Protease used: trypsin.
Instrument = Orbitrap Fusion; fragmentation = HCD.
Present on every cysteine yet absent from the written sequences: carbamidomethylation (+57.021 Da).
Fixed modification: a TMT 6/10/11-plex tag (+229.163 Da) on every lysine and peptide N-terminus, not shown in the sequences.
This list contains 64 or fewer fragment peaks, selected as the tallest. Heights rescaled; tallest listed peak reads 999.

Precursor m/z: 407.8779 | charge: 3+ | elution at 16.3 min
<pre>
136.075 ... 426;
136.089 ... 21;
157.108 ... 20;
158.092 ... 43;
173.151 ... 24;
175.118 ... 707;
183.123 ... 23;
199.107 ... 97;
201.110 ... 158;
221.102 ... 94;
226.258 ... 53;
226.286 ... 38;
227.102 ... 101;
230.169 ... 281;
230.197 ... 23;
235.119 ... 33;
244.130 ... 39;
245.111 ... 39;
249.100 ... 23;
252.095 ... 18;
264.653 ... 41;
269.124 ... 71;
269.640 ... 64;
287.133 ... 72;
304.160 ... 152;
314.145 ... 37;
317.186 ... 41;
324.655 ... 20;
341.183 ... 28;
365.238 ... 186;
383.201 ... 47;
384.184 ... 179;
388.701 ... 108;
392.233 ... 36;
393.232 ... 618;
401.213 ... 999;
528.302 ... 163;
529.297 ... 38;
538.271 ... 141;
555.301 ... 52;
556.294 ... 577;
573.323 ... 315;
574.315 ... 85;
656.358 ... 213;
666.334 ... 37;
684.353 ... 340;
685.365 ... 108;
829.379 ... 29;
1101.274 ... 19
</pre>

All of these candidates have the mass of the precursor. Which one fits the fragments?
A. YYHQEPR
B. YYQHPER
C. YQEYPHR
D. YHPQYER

B
Matching the b and y ions to the spectrum gives 7 for A, 10 for B, 3 for C and 4 for D.

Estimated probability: 99%
Peak annotations: 175.12 [y1], 304.16 [y2], 401.21 [y3], 201.11 [y3++], 538.27 [y4], 269.64 [y4++], 666.33 [y5], 393.23 [b1], 556.29 [b2], 684.35 [b3], 157.11 [y1-H2O], 158.09 [y1-NH3], 287.13 [y2-NH3], 383.20 [y3-H2O], 384.18 [y3-NH3], 365.24 [a1], 528.30 [a2], 656.36 [a3], 199.11 [internal-PE-CO], 227.10 [internal-PE], 235.12 [internal-HP], 136.08 [Imm-Y], 230.17 [tag ion]